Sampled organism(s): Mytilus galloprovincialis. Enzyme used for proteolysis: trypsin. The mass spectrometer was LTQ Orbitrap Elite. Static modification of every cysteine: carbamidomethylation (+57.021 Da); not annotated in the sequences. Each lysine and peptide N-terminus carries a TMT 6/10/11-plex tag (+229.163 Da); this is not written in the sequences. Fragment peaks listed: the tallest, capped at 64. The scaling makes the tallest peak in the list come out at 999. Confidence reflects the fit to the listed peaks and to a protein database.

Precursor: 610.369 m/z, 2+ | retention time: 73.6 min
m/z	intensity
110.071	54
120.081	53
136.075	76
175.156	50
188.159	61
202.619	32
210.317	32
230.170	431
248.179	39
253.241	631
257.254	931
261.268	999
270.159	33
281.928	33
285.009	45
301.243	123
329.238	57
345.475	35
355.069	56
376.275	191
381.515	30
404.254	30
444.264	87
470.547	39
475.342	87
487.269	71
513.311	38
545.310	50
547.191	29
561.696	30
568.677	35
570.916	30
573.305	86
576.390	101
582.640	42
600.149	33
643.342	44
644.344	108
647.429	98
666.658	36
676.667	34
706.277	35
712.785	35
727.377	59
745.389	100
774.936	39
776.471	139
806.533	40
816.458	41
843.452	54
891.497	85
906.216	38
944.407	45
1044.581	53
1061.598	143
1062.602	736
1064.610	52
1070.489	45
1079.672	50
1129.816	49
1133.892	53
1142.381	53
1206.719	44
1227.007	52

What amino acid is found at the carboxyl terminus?
The residue is lysine (K).

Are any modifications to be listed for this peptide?
No modification to report.

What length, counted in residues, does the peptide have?
Residues: 7.

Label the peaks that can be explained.
- 376.275: y1 +K
- 475.342: y2 +V
- 576.390: y3 +T
- 647.429: y4 +A
- 776.471: y5 +E
- 891.497: y6 +D
- 329.238: b1 +V
- 444.264: b2 +D
- 573.305: b3 +E
- 644.344: b4 +A
- 745.389: b5 +T
- 727.377: b5-18
- 301.243: a1
- 545.310: a3
- 230.170: tag ion

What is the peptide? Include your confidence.
- VDEATVK [99%]

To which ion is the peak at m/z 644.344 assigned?
m/z: 644.344 | Ion: b4 | Description: the first 4 residues (VDEA), charge 1+

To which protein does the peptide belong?
Uncharacterized protein (MGAL_10B070319, A0A8B6CFU8), residues 83 to 89.

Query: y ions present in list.
y1, y2, y3, y4, y5 and y6.

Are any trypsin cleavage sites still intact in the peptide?
No site was missed.